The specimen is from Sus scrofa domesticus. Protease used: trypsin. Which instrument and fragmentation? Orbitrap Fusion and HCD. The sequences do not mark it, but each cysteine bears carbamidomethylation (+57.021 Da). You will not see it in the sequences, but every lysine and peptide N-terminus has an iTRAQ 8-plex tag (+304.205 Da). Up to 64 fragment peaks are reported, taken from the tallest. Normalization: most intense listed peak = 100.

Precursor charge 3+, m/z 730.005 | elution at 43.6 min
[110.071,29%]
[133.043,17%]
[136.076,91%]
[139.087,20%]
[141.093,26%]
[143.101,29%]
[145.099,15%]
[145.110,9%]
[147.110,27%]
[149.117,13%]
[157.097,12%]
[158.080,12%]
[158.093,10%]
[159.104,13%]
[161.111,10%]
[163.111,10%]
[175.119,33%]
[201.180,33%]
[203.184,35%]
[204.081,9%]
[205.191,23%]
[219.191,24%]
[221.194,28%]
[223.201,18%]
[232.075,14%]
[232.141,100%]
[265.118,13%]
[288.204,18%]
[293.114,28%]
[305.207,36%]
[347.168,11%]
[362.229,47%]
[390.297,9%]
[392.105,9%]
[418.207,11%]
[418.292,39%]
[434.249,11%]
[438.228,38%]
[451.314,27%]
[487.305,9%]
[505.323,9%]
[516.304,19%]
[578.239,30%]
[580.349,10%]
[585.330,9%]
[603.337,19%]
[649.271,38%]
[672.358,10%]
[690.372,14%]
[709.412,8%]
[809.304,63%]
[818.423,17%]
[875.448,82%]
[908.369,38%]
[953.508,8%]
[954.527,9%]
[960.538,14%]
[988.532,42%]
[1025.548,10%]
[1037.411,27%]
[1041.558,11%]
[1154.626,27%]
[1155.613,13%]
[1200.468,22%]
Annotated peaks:
232.141 y2+
136.076 immonium Y
875.448 b7+
809.304 y7+
362.229 b1+
988.532 b8+
649.271 y6+
908.369 y8+
175.119 y1+
578.239 y5+
293.114 YE internal
1037.411 y9+
1200.468 y10+
603.337 b4+
516.304 b3+
818.423 b6+
133.043 immonium C(cam)
232.075 CA internal
690.372 b5+
960.538 a8+
265.118 YE-CO internal
418.207 y4+
347.168 y3+
672.358 b5-H2O+
158.093 y1-NH3+
585.330 b4-H2O+
392.105 CAC internal
204.081 CA-CO internal
ID: GPGSSQGLYEVCACADGR, 99%
Modified residues: only the fixed ones | Elemental formula: C82[13C]7H142N27[15N]O32S2 | Monoisotopic mass: 2186.9992 Da | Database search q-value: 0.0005 | Measured neutral mass: 2186.993 Da | Residues the ladder does not order: P2-G3